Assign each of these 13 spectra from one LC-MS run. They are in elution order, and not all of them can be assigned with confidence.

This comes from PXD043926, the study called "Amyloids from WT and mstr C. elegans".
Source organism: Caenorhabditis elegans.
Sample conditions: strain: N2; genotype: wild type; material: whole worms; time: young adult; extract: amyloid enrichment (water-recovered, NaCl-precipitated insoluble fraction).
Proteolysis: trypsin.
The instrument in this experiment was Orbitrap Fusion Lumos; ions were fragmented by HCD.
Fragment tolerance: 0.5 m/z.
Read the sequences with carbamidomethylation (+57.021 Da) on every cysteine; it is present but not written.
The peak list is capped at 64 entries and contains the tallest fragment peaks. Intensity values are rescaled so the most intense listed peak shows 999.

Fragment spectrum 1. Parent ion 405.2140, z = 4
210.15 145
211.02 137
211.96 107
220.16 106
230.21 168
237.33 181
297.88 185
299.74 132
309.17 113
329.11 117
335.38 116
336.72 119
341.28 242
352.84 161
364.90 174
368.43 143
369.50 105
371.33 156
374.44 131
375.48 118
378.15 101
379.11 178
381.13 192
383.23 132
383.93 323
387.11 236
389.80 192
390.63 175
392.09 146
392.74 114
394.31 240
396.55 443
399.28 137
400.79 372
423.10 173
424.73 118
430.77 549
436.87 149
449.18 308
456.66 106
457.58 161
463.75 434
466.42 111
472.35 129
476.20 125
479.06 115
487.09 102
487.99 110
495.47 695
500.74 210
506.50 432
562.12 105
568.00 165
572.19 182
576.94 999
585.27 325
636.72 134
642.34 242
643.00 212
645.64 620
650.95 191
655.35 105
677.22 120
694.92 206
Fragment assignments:
335.38 y3
449.18 y4
495.47 y9++
576.94 y10++
645.64 y11++
430.77 y11+++
694.92 y12++
506.50 y13+++
329.11 b3
466.42 b4
436.87 b7++
472.35 b8++
585.27 b10++
642.34 b11++
230.21 b2 or y2-H2O
400.79 p-H2O++++
Proposed sequence: TKVHYSRAPENSTK (95%)
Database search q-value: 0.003

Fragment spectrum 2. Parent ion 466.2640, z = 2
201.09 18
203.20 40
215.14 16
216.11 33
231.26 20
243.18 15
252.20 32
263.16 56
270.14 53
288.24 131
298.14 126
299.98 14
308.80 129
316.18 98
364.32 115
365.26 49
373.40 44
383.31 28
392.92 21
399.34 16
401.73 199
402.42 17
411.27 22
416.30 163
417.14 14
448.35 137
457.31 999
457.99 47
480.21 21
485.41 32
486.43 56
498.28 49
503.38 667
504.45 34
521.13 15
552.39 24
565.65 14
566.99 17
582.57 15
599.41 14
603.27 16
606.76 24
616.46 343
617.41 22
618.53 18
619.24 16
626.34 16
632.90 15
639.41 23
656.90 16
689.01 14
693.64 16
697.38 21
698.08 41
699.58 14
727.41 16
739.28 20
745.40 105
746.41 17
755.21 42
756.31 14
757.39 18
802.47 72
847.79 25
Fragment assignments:
288.24 y2
416.30 y3
503.38 y4
252.20 y4++
616.46 y5
308.80 y5++
745.40 y6
373.40 y6++
802.47 y7
401.73 y7++
316.18 b3
270.14 y2-H2O
485.41 y4-H2O
486.43 y4-NH3
364.32 y6-H2O++
298.14 b3-H2O
411.27 b4-H2O
498.28 b5-H2O
457.31 p-H2O++
417.14 y3 13C
504.45 y4 13C
617.41 y5 13C
746.41 y6 13C
Proposed sequence: EGELSKLR (98%)
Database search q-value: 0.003

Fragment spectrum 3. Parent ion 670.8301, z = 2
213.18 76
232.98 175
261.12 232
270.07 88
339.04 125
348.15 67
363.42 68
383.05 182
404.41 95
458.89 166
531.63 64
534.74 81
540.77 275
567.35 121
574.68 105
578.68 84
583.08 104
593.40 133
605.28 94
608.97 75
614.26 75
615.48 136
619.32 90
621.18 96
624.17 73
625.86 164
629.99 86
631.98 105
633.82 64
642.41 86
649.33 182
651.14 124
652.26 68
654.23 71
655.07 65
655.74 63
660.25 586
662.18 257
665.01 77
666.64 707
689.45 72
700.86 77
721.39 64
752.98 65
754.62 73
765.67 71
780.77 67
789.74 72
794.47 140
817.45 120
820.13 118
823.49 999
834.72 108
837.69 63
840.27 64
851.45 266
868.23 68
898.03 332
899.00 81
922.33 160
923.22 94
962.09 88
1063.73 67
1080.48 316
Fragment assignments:
567.35 y4
794.47 y6
851.45 y7
1080.48 y10
540.77 y10++
605.28 y11++
261.12 b2
348.15 b3
Proposed sequence: MESAAGNLYKEK (98%)
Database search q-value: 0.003

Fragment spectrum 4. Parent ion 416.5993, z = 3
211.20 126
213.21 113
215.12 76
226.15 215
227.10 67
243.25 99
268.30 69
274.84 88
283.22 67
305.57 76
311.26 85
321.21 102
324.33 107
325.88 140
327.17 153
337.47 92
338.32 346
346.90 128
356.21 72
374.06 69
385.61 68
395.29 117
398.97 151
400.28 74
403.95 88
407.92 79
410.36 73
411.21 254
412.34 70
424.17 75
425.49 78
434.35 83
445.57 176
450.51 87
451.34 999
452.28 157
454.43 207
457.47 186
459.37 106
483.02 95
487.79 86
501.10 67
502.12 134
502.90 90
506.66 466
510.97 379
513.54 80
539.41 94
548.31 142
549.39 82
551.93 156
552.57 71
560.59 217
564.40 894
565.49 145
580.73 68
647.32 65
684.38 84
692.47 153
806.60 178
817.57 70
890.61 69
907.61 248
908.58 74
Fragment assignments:
338.32 y2
451.34 y3
564.40 y4
692.47 y5
346.90 y5++
806.60 y6
403.95 y6++
907.61 y7
454.43 y7++
510.97 y8++
560.59 y9++
321.21 y2-NH3
890.61 y7-NH3
211.20 b2-NH3
324.33 b3-NH3
452.28 y3 13C
565.49 y4 13C
908.58 y7 13C
Proposed sequence: KVLTNKLLYR (99%)
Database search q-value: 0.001

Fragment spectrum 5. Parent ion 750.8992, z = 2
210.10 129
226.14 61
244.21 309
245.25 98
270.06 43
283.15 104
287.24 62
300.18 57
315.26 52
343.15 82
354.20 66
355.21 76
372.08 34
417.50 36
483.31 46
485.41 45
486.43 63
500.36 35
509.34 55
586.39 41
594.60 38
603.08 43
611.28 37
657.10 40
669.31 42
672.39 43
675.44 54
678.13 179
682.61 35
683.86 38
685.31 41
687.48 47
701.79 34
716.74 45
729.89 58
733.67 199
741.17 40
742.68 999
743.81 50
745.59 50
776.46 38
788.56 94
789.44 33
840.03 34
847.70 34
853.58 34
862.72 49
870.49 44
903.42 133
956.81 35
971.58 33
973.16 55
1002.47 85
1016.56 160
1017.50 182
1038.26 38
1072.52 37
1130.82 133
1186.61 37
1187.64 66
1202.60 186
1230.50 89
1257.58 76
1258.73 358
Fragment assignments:
244.21 y2
372.08 y3
485.41 y4
1016.56 b9
1257.58 b11
678.13 b12++
226.14 y2-H2O
354.20 y3-H2O
355.21 y3-NH3
210.10 b2-H2O
586.39 b5-NH3
Proposed sequence: ARNFNIGQDIQPK (70%)

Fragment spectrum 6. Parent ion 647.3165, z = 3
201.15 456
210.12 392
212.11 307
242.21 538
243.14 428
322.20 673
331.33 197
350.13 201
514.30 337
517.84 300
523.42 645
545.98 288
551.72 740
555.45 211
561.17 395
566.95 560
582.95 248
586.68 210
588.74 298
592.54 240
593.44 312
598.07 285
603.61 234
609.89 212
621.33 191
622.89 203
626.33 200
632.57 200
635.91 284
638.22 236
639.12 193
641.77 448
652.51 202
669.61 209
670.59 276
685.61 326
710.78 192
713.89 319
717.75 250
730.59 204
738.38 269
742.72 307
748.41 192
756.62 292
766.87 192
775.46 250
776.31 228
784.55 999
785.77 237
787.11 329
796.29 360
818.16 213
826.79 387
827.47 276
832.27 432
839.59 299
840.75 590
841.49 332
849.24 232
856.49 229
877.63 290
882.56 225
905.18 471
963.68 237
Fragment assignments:
877.63 y14++
350.13 b2
784.55 b12++
523.42 b12+++
840.75 b13++
561.17 b13+++
905.18 b14++
242.21 y2-H2O
738.38 b5-H2O
775.46 b12-H2O++
322.20 a2
796.29 y13++ or b6-NH3
Proposed sequence: WYKDYGYDKHPNIQI (85%)
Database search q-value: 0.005

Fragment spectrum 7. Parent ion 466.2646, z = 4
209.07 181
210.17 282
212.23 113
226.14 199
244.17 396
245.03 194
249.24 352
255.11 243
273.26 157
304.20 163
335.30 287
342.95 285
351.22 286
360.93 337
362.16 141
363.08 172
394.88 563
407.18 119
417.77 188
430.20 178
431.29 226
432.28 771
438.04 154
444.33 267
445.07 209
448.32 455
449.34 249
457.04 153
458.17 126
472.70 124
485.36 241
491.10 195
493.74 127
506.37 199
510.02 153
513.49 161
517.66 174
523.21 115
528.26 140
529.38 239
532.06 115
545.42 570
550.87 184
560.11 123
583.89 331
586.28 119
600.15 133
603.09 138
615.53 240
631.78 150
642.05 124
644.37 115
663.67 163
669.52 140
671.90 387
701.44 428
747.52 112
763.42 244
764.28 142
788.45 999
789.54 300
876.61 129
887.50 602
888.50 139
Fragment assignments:
304.20 y2
432.28 y3
545.42 y4
644.37 y5
701.44 y6
788.45 y7
394.88 y7++
887.50 y8
444.33 y8++
493.74 y9++
615.53 y11++
671.90 y12++
448.32 y12+++
583.89 y15+++
249.24 a2
789.54 y7 13C
888.50 y8 13C
Proposed sequence: LYDKINEVVSGVLKER (99%)
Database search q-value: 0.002

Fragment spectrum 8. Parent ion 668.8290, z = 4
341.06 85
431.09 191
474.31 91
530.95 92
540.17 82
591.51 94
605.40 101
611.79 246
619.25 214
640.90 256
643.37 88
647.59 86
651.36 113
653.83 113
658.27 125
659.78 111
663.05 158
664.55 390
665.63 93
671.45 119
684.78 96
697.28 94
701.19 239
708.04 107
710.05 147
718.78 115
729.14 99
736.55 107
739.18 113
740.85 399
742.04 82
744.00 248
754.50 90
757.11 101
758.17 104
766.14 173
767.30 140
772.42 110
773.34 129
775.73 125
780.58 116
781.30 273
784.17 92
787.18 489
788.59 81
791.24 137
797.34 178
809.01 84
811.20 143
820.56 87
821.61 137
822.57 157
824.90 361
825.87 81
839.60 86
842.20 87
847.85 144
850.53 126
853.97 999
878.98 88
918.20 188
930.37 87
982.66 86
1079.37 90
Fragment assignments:
651.36 y5
740.85 y11++
797.34 y12++
918.20 y14++
982.66 y15++
787.18 y18+++
824.90 y19+++
853.97 y13++ or y20+++
664.55 p-H2O++++
Proposed sequence: [+42.0106]-ASLEEHEKLIEEWRNDYIAER (98%)
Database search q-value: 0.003

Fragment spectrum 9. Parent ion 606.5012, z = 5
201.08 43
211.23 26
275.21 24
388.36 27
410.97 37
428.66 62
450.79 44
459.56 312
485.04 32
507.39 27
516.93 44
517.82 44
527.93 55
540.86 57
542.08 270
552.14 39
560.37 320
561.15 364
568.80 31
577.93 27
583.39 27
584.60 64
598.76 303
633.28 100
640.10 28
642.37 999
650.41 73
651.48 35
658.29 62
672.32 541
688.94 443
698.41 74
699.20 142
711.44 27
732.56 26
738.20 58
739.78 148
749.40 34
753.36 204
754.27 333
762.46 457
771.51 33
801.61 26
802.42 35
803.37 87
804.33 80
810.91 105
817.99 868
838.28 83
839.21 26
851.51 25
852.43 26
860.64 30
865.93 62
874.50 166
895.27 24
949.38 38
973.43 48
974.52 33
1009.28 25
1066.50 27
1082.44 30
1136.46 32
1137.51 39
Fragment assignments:
275.21 y2
388.36 y3
459.56 y7++
560.37 y9++
762.46 y12++
803.37 y18+++
1082.44 b9
542.08 b9++
598.76 b10++
838.28 b20+++
753.36 b12++ or y12-H2O++
Proposed sequence: [-17.0265]-QAPGERCYHIFYQIYSDFRPELKK (98%)
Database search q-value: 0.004

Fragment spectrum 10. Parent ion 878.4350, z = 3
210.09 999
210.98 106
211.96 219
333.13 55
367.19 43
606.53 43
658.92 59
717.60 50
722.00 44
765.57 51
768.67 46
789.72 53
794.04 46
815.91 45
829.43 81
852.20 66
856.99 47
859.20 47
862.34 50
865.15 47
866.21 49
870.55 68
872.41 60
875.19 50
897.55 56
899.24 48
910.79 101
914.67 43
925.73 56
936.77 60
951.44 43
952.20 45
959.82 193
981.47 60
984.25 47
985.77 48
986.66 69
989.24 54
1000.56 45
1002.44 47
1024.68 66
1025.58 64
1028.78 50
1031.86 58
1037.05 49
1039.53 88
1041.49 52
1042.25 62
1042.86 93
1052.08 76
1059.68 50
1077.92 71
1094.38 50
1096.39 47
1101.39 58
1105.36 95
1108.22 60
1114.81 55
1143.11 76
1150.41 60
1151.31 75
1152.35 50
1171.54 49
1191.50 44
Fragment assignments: none made
Proposed sequence: none found

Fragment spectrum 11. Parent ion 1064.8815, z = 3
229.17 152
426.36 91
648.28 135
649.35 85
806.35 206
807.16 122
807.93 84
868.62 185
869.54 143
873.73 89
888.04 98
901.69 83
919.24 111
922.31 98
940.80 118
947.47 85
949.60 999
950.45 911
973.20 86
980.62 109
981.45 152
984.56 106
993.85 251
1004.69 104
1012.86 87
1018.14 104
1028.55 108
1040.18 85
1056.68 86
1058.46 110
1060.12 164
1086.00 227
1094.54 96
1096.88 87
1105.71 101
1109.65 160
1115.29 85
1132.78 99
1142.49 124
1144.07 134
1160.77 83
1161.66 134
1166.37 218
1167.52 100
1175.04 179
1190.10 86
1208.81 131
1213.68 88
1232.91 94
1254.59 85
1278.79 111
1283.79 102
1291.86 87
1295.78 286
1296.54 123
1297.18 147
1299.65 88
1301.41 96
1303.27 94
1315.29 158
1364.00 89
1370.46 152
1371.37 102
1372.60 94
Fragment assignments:
648.28 y6
806.35 y8
1166.37 y11
1370.46 y13
949.60 y18++
868.62 b9
981.45 b10
1109.65 b11
1208.81 b12
1295.78 b13
1094.54 b21++
229.17 y2-NH3
1278.79 b13-NH3
1213.68 b24-H2O++
807.16 y8 13C
1167.52 y11 13C
1371.37 y13 13C
Proposed sequence: GAIKLNASLIQVSPPDAFGFCSLGTSVDTAR (90%)
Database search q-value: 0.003

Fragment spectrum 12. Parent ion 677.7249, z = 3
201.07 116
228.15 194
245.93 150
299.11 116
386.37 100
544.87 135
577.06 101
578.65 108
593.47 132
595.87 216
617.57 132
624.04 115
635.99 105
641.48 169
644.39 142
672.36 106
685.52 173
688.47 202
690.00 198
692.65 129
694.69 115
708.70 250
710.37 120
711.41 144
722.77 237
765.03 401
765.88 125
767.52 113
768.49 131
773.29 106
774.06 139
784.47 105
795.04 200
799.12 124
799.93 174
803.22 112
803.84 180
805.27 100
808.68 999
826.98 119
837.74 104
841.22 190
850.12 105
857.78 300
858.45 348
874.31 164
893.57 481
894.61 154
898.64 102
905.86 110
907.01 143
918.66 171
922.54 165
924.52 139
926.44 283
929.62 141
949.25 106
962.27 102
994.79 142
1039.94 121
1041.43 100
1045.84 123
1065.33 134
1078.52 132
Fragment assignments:
926.44 y9
765.03 y14++
808.68 y15++
858.45 y16++
893.57 y17++
245.93 b3
Proposed sequence: SGTAVSLNDFIIKAAALALR (90%)
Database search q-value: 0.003

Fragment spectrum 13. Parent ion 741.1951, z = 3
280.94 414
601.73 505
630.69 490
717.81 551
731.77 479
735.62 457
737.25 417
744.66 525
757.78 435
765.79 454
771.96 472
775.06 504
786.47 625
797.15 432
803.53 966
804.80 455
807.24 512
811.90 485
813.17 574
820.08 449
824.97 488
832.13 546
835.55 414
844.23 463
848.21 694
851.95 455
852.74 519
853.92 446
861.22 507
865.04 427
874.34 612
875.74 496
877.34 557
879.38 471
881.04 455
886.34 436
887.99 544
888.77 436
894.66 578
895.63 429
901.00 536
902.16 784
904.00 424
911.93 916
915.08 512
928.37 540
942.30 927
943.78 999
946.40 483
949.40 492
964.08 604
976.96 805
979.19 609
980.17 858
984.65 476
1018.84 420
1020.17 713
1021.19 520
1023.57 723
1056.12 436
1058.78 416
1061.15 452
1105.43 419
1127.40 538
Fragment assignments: none made
Proposed sequence: no peptide assigned